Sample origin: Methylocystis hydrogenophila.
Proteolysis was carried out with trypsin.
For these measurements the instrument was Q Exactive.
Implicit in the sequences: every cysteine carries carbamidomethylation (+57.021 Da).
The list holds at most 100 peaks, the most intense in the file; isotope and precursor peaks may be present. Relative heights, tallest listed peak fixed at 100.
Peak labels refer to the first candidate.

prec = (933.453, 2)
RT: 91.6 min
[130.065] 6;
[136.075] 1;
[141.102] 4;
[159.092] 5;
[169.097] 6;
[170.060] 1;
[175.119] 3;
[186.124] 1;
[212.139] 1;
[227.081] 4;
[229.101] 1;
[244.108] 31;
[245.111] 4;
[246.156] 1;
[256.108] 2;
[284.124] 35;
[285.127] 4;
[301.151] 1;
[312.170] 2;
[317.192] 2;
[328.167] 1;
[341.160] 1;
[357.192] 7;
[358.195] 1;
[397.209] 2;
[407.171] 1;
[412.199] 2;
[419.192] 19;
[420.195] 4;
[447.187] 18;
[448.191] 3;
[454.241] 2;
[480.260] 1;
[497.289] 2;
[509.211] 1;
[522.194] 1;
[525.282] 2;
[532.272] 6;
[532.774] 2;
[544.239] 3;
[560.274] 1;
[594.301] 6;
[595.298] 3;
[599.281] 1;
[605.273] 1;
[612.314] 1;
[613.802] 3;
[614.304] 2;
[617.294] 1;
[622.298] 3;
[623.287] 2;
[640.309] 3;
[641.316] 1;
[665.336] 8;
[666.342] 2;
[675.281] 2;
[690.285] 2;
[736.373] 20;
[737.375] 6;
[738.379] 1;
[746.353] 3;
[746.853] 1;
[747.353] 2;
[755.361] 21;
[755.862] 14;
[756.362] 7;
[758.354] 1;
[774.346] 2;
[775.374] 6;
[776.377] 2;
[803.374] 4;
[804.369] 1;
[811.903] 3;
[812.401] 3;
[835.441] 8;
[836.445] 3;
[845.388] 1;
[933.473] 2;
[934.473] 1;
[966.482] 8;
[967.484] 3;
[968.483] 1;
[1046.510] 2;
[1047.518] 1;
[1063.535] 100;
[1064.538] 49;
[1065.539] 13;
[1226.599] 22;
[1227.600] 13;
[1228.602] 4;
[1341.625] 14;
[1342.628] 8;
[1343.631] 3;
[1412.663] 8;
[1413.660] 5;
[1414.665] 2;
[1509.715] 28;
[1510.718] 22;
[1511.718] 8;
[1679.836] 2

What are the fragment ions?
y1 +R at 175.119, y2 +A at 246.156, y3 +A at 317.192, y4 +Y at 480.260, y5 +N at 594.301, y6 +A at 665.336, y7 +A at 736.373, y8 +V at 835.441, y9 +M at 966.482, y10 +P at 1063.535, y10²⁺ at 532.272, y11 +Y at 1226.599, y11²⁺ at 613.802, y12 +D at 1341.625, y13 +A at 1412.663, y14 +P at 1509.715, y14²⁺ at 755.361, y15²⁺ +L at 811.903, b2 +WG at 244.108, b3 +L at 357.192, b4 +P at 454.241, b5 +A at 525.282, b6 +D at 640.309, b7 +Y at 803.374, y10-NH3 at 1046.510, y14-H2O²⁺ at 746.353, b6-H2O at 622.298, a5 at 497.289, a6 at 612.314, a7 at 775.374, internal PA-CO at 141.102, internal PA at 169.097, internal PM at 229.101, internal PAD at 284.124, internal PMV at 328.167, internal LPAD at 397.209, internal PADY at 447.187, internal PADYP at 544.239, internal PADYPM at 675.281, Y immonium at 136.075, W immonium at 159.092, b2 13C at 245.111, internal PAD 13C at 285.127, b3 13C at 358.195, internal PADY 13C at 448.191, y10²⁺ 13C at 532.774, y11²⁺ 13C at 614.304, b6 13C at 641.316, y6 13C at 666.342, y7 13C at 737.375, y7 13C2 at 738.379, y14-H2O²⁺ 13C at 746.853, y14-H2O²⁺ 13C2 at 747.353, y14²⁺ 13C at 755.862, y14²⁺ 13C2 at 756.362, a7 13C at 776.377, y15²⁺ 13C at 812.401, y8 13C at 836.445, y9 13C at 967.484, y9 13C2 at 968.483, y10-NH3 13C at 1047.518, y10 13C at 1064.538, y10 13C2 at 1065.539, y11 13C at 1227.600, y11 13C2 at 1228.602, y12 13C at 1342.628, y12 13C2 at 1343.631, y13 13C at 1413.660, y13 13C2 at 1414.665, y14 13C at 1510.718, y14 13C2 at 1511.718

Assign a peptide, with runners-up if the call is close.
WGLPADYPMVAANYAAR
Match probability: 0.99

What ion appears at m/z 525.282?
The m/z 525.282 peak is b5, meaning the first 5 residues (WGLPA), charge 1+.

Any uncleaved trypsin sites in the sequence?
Count: 0.